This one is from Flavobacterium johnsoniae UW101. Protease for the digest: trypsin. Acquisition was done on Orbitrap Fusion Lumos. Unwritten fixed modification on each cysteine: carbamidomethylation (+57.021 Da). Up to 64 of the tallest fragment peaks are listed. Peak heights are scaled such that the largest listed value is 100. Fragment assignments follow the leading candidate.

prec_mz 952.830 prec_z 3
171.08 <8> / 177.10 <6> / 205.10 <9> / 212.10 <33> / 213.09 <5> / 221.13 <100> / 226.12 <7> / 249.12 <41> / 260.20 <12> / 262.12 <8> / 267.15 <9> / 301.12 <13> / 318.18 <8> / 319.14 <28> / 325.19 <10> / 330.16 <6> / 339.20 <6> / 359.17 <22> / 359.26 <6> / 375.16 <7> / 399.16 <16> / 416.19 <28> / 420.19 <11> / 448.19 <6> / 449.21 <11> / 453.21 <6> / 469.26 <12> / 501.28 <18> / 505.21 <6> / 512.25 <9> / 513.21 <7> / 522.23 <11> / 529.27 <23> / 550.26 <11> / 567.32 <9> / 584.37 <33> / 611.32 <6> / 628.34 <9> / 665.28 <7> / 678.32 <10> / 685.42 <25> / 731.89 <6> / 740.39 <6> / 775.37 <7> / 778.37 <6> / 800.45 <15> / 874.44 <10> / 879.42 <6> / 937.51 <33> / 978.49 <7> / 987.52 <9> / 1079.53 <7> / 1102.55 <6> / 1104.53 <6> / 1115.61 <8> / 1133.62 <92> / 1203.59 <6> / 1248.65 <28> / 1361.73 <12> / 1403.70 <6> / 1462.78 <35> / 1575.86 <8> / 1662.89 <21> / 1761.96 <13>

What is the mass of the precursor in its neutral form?
Using (m/z − 1.00728) × 3, the mass is 2855.468 Da.

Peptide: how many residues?
Number of residues: 26.

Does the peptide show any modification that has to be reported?
No reportable modification.

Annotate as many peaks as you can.
177.10 [int FG-CO], 205.10 [int FG], 212.10 [int NP], 213.09 [int DP], 221.13 [a2], 226.12 [int PQ], 249.12 [b2], 260.20 [y2], 262.12 [int NF], 318.18 [int FGI], 319.14 [int FGN], 325.19 [int PQV], 330.16 [int TID], 359.17 [int PNF], 359.26 [y3], 416.19 [int FGNP], 449.21 [int DPVH], 453.21 [b4], 469.26 [y8^2+], 529.27 [int PNFGI], 550.26 [int PVHDT], 567.32 [y10^2+], 584.37 [y5], 628.34 [int PNFGIV], 685.42 [y6], 731.89 [y13^2+], 800.45 [y7], 937.51 [y8], 1115.61 [y10-H2O], 1133.62 [y10], 1248.65 [y11], 1361.73 [y12], 1462.78 [y13], 1575.86 [y14], 1662.89 [y15], 1761.96 [y16]

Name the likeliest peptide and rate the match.
#1 TFFGNPNFGIVSITIDPVHDTPQVLK (0.99)